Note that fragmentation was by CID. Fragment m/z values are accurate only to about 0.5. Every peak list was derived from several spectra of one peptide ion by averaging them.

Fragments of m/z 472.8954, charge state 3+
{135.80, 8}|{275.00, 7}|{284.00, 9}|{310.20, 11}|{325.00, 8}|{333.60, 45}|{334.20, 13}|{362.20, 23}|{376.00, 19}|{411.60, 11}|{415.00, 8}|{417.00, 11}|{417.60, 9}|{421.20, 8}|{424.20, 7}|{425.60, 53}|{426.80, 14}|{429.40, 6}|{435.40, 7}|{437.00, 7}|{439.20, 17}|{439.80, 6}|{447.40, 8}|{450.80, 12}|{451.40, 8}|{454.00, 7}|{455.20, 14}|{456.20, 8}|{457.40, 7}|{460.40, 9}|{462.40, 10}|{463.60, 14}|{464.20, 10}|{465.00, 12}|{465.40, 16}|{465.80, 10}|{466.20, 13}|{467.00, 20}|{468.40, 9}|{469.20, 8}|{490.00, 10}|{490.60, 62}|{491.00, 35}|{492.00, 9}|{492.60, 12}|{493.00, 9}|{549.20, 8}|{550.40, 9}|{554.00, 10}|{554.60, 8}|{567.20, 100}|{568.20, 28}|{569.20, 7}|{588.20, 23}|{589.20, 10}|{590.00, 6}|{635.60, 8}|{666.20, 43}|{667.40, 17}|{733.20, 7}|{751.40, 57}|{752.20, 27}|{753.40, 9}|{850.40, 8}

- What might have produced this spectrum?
  1) TM(ox)LEPYVQEYK, probability 99%

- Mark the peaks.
  y2 310.20 | y5++ 333.60 | b3 362.20 | b6++ 376.00 | y6++ 415.00 | y3-H2O 421.20 | b7++ 425.60 | y3 439.20 | y7++ 463.60 | parent-H2O+++ 467.00 | b8++ 490.00 | b4 491.00 | b4 isotope 492.00 | y4-H2O 549.20 | y4 567.20 | y4 isotope 568.20 | b5 588.20 | b5 isotope 589.20 | y5 666.20 | b6-H2O 733.20 | b6 751.40 | b7 850.40